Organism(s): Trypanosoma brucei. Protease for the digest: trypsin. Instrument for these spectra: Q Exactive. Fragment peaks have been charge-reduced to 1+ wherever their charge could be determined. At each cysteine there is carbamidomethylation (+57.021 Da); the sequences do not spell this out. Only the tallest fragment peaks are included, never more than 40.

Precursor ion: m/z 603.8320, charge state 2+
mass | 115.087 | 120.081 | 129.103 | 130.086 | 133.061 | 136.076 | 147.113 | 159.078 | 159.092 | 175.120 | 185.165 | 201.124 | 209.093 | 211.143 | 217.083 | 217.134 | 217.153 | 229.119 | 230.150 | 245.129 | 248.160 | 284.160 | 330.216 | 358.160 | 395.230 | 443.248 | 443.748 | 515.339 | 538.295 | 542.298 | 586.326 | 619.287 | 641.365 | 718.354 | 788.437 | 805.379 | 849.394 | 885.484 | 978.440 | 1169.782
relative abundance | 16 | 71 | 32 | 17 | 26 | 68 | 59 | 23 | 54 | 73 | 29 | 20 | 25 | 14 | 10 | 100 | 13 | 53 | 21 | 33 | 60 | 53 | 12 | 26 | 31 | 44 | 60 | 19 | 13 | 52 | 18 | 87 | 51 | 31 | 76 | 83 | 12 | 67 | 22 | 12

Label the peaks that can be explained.
* 120.081 = immonium F
* 129.103 = y1-18
* 130.086 = y1-17
* 147.113 = y1
* 209.093 = b2
* 230.150 = y2-18
* 248.160 = y2
* 395.230 = y3
* 443.248 = y7(2+)
* 542.298 = y4
* 641.365 = y5
* 788.437 = y6
* 885.484 = y7

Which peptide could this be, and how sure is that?
[Gln->pyro-Glu]-QPLPFVFFTK
Assignment confidence: almost certain, 99%

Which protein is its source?
Uncharacterized protein (Tb10.6k15.0320, Q389Y0), residues 27 to 36.

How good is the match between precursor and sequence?
Calculation gives m/z 603.8315, hence an error of +0.8 ppm.

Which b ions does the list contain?
b2.

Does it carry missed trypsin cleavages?
The peptide contains none.